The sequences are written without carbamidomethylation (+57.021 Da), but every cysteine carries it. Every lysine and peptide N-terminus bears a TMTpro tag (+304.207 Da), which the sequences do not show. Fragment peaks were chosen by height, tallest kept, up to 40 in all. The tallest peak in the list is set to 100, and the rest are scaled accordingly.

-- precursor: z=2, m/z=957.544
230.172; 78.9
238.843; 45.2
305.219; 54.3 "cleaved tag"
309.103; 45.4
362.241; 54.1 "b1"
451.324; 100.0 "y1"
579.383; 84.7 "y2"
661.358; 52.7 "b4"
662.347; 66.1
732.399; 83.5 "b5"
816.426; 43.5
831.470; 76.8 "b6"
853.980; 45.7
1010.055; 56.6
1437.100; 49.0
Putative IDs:
  GANNAVFSGNVQK (very high, 99%)
Modified residues: only the fixed ones | Elemental formula: C71[13C]14H138N20[15N]4O25 | Theoretical neutral mass: 1913.0616 Da | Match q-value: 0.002 | Protein's organism: Mus musculus | Order taken from the database: A2-N4, F7-V11

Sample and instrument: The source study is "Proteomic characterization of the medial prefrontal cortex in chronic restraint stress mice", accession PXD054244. Taxon: Mus musculus. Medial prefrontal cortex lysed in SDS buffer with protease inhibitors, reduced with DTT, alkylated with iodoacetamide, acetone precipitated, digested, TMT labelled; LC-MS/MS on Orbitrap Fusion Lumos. Conditions of this sample: material: medial prefrontal cortex. Cleavage enzyme: trypsin. Instrument: Orbitrap Fusion Lumos.